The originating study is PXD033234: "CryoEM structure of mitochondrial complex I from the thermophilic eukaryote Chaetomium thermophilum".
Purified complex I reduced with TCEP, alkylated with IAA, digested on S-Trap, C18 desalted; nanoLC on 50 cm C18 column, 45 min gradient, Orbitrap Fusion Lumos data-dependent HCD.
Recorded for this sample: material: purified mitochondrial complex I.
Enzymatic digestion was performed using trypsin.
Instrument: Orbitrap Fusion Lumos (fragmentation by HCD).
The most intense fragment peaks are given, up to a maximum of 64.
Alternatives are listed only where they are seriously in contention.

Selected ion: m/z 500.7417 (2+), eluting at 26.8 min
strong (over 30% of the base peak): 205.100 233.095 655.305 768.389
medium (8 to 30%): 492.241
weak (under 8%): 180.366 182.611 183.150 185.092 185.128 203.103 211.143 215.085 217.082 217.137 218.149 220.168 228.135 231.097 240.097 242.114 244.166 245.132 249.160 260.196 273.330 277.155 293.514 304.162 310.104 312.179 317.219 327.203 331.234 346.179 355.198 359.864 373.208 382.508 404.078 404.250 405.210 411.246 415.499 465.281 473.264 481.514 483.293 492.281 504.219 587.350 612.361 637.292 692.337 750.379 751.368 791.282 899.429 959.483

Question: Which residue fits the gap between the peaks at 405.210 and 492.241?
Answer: They sit 87.031 apart, and that matches serine (S) (residue mass 87.032).

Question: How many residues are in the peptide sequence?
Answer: A total of 8 residues.

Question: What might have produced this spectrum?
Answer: TMIYSTER
Estimated confidence: secure, 99%

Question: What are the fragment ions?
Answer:
203.103  int TE-CO
205.100  a(2)
215.085  b(2)-H2O
217.137  int MI-CO
231.097  int TE
233.095  b(2)
245.132  int MI
249.160  int IY-CO
277.155  int IY
304.162  y(2)
346.179  b(3)
405.210  y(3)
492.241  y(4)
637.292  y(5)-H2O
655.305  y(5)
750.379  y(6)-H2O
751.368  y(6)-NH3
768.389  y(6)
899.429  y(7)

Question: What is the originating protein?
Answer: Cation-transporting ATPase-like protein (CTHT_0032200, G0S4Z4, Chaetomium thermophilum), residues 396 to 403.